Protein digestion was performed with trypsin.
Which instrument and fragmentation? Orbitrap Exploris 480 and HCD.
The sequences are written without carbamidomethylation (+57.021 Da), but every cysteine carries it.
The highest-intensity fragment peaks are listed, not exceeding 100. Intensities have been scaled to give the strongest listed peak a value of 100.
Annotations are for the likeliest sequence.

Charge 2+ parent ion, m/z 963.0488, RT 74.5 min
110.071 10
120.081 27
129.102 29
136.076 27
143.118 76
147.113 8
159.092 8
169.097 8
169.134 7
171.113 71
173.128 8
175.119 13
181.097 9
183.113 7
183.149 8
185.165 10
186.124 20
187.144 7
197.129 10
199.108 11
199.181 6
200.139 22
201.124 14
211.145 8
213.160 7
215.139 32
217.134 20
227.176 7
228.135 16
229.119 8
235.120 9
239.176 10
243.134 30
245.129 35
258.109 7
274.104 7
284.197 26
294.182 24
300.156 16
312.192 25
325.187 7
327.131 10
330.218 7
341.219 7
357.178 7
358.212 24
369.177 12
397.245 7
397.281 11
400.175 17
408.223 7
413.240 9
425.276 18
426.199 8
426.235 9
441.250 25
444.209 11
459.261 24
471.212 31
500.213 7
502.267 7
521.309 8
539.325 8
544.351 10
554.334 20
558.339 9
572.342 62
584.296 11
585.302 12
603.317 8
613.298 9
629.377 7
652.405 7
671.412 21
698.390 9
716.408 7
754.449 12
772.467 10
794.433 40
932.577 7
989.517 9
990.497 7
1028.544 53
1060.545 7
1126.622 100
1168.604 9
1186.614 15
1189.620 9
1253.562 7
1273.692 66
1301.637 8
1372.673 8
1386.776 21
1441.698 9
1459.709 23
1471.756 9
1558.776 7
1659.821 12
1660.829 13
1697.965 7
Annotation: Imm-F = 120.081, y1 = 175.119, a2 = 200.139, b2 = 228.135, int LPT-H2O = 294.182, int LPT = 312.192, b3 = 325.187, int IFP = 358.212, b4-H2O = 408.223, int LPTL = 425.276, b4 = 426.235, b5-H2O = 521.309, b5 = 539.325, int PTLIF = 572.342, b6 = 652.405, y8 = 772.467, y11 = 1126.622, y12 = 1273.692, y13 = 1386.776, y16 = 1697.965
Rank 1: NLPTLIFPQETALGALAR
Conf.: confident, 99%
Precursor mass error: +2.5 ppm | Intensity explained: 29% | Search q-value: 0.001 | Order not fixed by the main ion series: N1-L2, P8-E10, T11-A17